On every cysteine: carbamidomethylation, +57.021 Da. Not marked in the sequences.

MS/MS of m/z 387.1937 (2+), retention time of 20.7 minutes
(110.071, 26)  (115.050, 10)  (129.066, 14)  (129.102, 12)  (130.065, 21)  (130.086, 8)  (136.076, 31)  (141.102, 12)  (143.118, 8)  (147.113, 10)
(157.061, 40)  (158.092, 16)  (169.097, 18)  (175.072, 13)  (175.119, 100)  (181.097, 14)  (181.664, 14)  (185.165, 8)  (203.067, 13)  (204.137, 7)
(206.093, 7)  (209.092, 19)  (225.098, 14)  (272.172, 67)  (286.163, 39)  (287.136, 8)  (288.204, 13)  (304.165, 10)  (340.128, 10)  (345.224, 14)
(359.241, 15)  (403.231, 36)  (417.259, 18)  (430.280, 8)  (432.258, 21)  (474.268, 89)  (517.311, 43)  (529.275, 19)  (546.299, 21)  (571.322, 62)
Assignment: SDPAVER (high, 99%)
PTMs: none | Molecular formula: C31H52N10O13 | Error: +1.7 ppm | Matched intensity: 45%
Fragment ions: y1 (175.119); y4 (474.268); y5 (571.322); y5^2+ (286.163); y3 (403.231); int(PA) (169.097); y1-NH3 (158.092); a2 (175.072); b2 (203.067); int(PA-CO) (141.102); y2 (304.165); y2-NH3 (287.136)

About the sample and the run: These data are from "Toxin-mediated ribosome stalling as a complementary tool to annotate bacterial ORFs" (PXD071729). Sample origin: Mycobacterium tuberculosis H37Rv. Enzymatic digestion was performed using trypsin. The data come from Orbitrap Eclipse.